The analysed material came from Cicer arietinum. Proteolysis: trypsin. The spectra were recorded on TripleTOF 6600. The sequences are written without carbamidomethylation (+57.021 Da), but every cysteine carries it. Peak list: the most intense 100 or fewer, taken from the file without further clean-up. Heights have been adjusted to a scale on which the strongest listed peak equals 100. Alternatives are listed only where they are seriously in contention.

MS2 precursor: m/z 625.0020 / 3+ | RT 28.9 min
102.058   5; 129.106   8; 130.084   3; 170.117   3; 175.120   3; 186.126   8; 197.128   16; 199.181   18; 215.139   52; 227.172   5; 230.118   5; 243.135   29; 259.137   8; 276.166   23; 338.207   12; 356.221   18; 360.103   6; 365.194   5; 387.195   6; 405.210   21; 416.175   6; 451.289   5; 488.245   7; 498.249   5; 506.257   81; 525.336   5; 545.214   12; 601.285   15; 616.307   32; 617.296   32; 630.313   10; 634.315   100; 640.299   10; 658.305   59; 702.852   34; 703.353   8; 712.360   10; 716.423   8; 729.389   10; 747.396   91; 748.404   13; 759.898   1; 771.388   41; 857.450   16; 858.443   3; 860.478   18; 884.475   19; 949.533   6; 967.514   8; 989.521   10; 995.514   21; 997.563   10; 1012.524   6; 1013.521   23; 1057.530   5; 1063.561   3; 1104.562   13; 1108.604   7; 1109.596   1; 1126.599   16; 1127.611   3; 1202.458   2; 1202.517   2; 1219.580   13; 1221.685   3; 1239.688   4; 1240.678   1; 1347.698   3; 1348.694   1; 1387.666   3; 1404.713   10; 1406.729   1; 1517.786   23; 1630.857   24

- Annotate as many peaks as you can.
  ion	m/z
y1 +R	175.120
y2 +T	276.166
y3 +E	405.210
y4 +T	506.257
y5 +Q	634.315
y6 +L	747.396
y7 +L	860.478
y8 +E	989.521
y9 +D	1104.562
y10 +D	1219.580
y11 +K	1347.698
y12 +G	1404.713
y12^2+	702.852
y13 +I	1517.786
y14 +I	1630.857
b2 +EL	243.135
b3 +I	356.221
b8	884.475
b9 +E	1013.521
b10 +L	1126.599
b11 +L	1239.688
y2-NH3	259.137
y3-H2O	387.195
y4-H2O	488.245
y5-H2O	616.307
y5-NH3	617.296
y6-H2O	729.389
y6-H2O^2+	365.194
y10-H2O^2+	601.285
y12-NH3	1387.666
b3-H2O	338.207
b4-H2O	451.289
b9-H2O	995.514
b9-H2O^2+	498.249
b10-H2O	1108.604
b11-H2O	1221.685
a2	215.139
internal GK	186.126
internal DDE	360.103
internal GKDD	416.175
y12^2+ M+1	703.353
y6 M+1	748.404
b10 M+1	1127.611
y11 M+1	1348.694

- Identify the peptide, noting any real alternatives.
  ELIIGKDDELLQTETR (confidence 99%)

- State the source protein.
  Uncharacterized protein At5g02240-like (LOC101510337, A0A1S2XP83), residues 258 to 273.

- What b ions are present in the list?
  b2, b3, b8, b9, b10 and b11.

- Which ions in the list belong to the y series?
  y1, y2, y3, y4, y5, y6, y7, y8, y9, y10, y11, y12, y13 and y14.

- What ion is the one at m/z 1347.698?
  It is y11 at m/z 1347.698: the last 11 residues (KDDELLQTETR), charge 1+.